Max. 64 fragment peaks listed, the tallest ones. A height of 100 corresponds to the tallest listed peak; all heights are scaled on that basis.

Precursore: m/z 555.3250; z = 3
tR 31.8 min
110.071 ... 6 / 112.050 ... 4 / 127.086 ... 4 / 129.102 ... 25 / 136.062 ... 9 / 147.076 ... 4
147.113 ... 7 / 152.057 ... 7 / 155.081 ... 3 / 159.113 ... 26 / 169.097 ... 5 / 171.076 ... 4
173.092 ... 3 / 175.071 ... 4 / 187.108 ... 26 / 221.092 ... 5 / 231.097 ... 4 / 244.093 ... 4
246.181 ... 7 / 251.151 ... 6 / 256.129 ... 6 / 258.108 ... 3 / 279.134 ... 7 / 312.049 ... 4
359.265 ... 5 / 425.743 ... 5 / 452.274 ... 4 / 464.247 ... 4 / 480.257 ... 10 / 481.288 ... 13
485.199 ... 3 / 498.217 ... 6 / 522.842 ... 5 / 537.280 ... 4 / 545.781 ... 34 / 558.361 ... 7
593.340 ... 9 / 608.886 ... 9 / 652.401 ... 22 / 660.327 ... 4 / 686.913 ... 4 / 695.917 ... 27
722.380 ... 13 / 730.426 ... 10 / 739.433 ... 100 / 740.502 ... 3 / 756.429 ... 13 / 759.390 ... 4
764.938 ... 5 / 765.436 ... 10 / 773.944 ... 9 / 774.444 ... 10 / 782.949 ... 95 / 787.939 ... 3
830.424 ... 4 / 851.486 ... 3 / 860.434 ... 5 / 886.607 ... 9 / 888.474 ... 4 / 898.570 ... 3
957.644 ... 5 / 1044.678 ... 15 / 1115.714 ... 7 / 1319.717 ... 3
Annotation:
mz,ion
147.113,y1 +K
246.181,y2 +V
359.265,y3 +I
886.607,y8
957.644,y9 +A
1044.678,y10 +S
522.842,y10(2+)
1115.714,y11 +A
558.361,y11(2+)
608.886,y12(2+) +T
652.401,y13(2+) +S
695.917,y14(2+) +S
739.433,y15(2+) +S
782.949,y16(2+) +S
187.108,b2 +VS
129.102,y1-H2O
686.913,y14-H2O(2+)
730.426,y15-H2O(2+)
773.944,y16-H2O(2+)
169.097,b2-H2O
256.129,b3-H2O
159.113,a2
147.076,int. SS-CO
155.081,int. TA-H2O
173.092,int. TA
175.071,int. SS
774.444,y16-H2O(2+) iso1
Top candidate: VSSSSTASASAKKIIVK (confident)
Modified residues: none
Molecular formula: C71H130N20O25
Calculated mass: 1662.9516 Da
Intensity explained: 66%
Cleavages seen: 12 of 16
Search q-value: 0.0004
Neutral mass: 1662.953 Da
Order taken from the database: S10-I14

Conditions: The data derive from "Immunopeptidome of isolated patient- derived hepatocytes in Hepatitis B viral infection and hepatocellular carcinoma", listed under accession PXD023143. The biological material was derived from Homo sapiens. Experimental condition: extract: HLA-I bound peptides (immunoprecipitation). Peptides analyzed as is, no protease digest. Precursors were fragmented using HCD; instrument: Orbitrap Fusion Lumos.